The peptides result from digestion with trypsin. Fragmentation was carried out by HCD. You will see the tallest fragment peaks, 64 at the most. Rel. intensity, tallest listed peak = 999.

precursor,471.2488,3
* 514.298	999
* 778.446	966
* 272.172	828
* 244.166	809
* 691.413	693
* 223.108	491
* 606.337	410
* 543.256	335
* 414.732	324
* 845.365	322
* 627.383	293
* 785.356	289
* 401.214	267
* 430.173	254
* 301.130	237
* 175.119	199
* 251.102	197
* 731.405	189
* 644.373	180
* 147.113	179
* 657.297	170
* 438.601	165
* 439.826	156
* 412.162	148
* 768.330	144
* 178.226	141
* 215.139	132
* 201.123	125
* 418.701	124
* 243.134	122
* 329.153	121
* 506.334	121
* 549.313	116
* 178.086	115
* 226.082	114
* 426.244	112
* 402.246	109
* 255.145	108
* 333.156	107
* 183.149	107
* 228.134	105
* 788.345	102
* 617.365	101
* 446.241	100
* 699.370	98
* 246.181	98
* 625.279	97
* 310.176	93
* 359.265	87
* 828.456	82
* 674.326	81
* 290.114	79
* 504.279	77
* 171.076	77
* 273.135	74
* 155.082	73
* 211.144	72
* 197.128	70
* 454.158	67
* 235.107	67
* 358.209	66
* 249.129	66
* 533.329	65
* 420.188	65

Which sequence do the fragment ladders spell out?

The precursor is at m/z 471.2488, its charge is 3+, and its neutral mass is 1410.725 Da.

y-ion series, C-terminus onward, starting at 19.018 (water plus a proton):
y1 175.119: +156.101 = R
y2 272.172: +97.053 = P
y3 401.214: +129.042 = E
y4 514.298: +113.084 = L/I
y5 627.383: +113.085 = L/I
End of the y ladder to MH+: 784.35 = a gap that this step does not resolve

b ions, from the N-terminus, starting at a proton (1.007):
b2 301.130: +300.123 = tentatively H + Y, or N + W, order unknown
b3 430.173: +129.043 = E
b4 543.256: +113.083 = L/I
b5 657.297: +114.041 = N
b6 785.356: +128.059 = Q

Reading, N- to C-terminus: {300.123}ELNQLLEPR (unresolved stretches are given as masses). Read L as L or I.

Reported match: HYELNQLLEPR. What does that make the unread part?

- HY: calculated 300.122, observed 300.123
Total: 1410.726 Da calculated, 1410.725 Da from the precursor.

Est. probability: 99%
Peak identities: 514.298 is y4, 272.172 is y2, 543.256 is b4, 627.383 is y5, 785.356 is b6, 401.214 is y3, 430.173 is b3, 301.130 is b2, 175.119 is y1, 657.297 is b5, 412.162 is b3-H2O, 768.330 is b6-NH3, 329.153 is b5^2+, 426.244 is y7-H2O^2+, 255.145 is y2-NH3, 273.135 is a2